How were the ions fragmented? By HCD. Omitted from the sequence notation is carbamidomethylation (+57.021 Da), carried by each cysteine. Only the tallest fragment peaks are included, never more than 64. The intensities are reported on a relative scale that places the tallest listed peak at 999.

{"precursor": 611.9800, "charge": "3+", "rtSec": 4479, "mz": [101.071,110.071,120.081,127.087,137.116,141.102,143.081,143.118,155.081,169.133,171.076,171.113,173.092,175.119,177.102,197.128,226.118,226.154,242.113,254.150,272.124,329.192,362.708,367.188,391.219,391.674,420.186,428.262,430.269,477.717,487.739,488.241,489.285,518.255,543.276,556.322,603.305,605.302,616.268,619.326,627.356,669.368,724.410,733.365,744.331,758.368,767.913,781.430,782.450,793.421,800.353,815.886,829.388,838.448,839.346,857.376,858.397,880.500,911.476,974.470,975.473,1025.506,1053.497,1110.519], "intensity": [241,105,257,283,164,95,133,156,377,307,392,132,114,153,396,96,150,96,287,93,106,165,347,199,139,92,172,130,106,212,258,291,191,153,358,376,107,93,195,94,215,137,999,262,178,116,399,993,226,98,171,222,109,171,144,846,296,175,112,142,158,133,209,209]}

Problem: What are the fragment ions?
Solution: [(127.087, "GP-CO internal"), (143.118, "AV-CO internal"), (155.081, "GP internal"), (169.133, "PV-CO internal"), (171.113, "AV internal"), (175.119, "y1"), (197.128, "PV internal"), (226.118, "GPA internal"), (242.113, "GPS internal"), (254.150, "GPV internal"), (329.192, "y3"), (362.708, "y8(2+)"), (391.219, "y9(2+)"), (391.674, "b8-H2O(2+)"), (420.186, "b9-H2O(2+)"), (428.262, "y4"), (477.717, "b10(2+)"), (556.322, "y6"), (616.268, "b6"), (627.356, "y7"), (724.410, "y8"), (781.430, "y9"), (800.353, "b8"), (857.376, "b9"), (880.500, "y10"), (1025.506, "a11"), (1053.497, "b11"), (1110.519, "b12")]

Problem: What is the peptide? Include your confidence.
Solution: N(deam)RGETGPSGPVGPAGAVGPR (0.99)